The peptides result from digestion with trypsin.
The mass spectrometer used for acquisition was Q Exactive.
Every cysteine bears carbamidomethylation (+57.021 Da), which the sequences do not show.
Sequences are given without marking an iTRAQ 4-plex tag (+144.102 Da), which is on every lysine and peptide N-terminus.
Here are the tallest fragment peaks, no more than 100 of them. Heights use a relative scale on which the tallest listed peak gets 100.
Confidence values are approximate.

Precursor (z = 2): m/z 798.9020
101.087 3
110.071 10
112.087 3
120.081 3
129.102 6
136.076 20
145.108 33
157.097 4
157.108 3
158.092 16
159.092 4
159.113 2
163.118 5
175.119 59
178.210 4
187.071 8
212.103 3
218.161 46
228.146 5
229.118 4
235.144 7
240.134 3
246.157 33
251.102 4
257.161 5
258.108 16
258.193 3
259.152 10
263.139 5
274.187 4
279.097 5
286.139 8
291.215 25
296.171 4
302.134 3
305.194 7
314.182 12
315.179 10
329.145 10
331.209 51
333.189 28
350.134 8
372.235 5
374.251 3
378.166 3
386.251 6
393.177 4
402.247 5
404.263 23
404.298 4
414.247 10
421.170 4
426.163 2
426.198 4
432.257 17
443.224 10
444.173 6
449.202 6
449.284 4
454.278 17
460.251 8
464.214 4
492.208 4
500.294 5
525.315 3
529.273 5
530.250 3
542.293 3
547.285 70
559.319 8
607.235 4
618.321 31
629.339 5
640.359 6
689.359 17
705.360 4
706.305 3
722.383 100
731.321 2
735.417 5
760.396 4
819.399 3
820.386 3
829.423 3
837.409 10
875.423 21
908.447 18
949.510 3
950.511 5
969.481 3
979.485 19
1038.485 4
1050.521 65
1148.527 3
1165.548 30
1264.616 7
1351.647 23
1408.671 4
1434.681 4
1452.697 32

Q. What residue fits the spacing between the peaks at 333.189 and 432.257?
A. The gap is 99.068, which matches valine (V), residue mass 99.068.

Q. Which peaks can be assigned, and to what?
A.
m/z 722.383: y6
m/z 547.285: b4
m/z 1050.521: y10
m/z 175.119: y1
m/z 331.209: y3
m/z 218.161: a1
m/z 145.108: tag ion
m/z 246.157: b1
m/z 618.321: b5
m/z 1165.548: y11
m/z 333.189: b2
m/z 404.263: a3
m/z 1351.647: y13
m/z 875.423: b8
m/z 136.076: imm Y
m/z 979.485: y9
m/z 908.447: y8
m/z 432.257: b3
m/z 689.359: b6
m/z 158.092: y1-17
m/z 258.108: int(DAA)
m/z 314.182: y3-17
m/z 414.247: b3-18
m/z 315.179: b2-18
m/z 837.409: y7
m/z 443.224: y4-17
m/z 329.145: int(DAAA)
m/z 286.139: int(VDA)
m/z 350.134: int(ADY)
m/z 187.071: int(DA)
m/z 460.251: y4
m/z 559.319: y5
m/z 1264.616: y12
m/z 305.194: a2
m/z 235.144: int(YV-28)
m/z 129.102: int(GV-28)
m/z 449.202: int(ADYV)
m/z 263.139: int(YV)
m/z 257.161: y2-17
m/z 529.273: b4-18
m/z 279.097: int(DY)
m/z 421.170: int(AADY)
m/z 157.097: int(GV)
m/z 251.102: int(DY-28)
m/z 760.396: b7
m/z 274.187: y2
m/z 229.118: int(VE)
m/z 705.360: y6-17
m/z 1038.485: b9
m/z 112.087: imm R-17
m/z 378.166: int(DYV)
m/z 820.386: y7-17
m/z 157.108: y1-18
m/z 542.293: y5-17
m/z 1148.527: y11-17
m/z 819.399: y7-18
m/z 302.134: int(SVD)

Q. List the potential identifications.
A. TSVDAAADYVEGVR, probability 0.99

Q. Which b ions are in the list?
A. b1, b2, b3, b4, b5, b6, b7, b8 and b9.

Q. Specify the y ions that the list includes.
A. y1, y2, y3, y4, y5, y6, y7, y8, y9, y10, y11, y12 and y13.

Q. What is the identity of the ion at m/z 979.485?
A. Peak m/z 979.485 -> y9: the last 9 residues (AADYVEGVR), charge 1+.